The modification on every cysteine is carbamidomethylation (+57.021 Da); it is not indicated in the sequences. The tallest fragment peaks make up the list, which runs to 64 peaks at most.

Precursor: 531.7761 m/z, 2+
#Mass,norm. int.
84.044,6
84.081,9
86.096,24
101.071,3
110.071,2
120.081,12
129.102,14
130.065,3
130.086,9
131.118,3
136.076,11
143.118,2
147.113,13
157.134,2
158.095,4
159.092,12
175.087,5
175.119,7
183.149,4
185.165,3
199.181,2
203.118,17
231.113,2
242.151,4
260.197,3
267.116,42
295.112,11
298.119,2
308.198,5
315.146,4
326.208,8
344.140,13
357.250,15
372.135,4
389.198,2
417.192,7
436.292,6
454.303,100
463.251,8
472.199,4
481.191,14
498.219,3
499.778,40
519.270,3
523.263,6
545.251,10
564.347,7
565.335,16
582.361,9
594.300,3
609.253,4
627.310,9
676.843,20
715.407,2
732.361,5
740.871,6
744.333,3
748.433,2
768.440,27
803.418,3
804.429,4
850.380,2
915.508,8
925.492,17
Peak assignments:
ion	m/z
imm(Q-NH3)	84.044
imm(K-NH3)	84.081
imm(L/I)	86.096
imm(Q)	101.071
imm(F)	120.081
y_1-H2O	129.102
y_1-NH3	130.086
y_1	147.113
imm(W)	159.092
b_2-CH4SO	231.113
y_2	260.197
a_2	267.116
b_2	295.112
internal PPL	308.198
internal WQ	315.146
y_3	357.250
b_3-CH4SO	417.192
y_4-H2O	436.292
y_4	454.303
b_3	481.191
p-CH4SO++	499.778
p-NH3++	523.263
b_4-CH4SO	545.251
y_5-NH3	565.335
y_5	582.361
b_4	609.253
y_6	768.440
y_7	915.508
ID: M[Oxidation]FWQPPLK - 99%
Molecular formula: C52H75N11O11S
Calculated monoisotopic mass: 1061.5368 Da
Precursor error: +0.8 ppm
Explained intensity: 68%
Bonds covered: 7 of 7
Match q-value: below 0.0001
Protein: Protein TIC 100 (KIW84_057159, A0A9D4X3G5)
Residues: 520-527
Order taken from the database: none

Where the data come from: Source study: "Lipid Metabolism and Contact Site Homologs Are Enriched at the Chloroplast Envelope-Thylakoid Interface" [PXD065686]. Source organism: Lathyrus oleraceus. Sample details: material: chloroplast membrane fraction; extract: sucrose gradient membrane fraction, in-gel tryptic digest. The peptides come from proteins digested with trypsin. MS/MS acquired on Orbitrap Eclipse.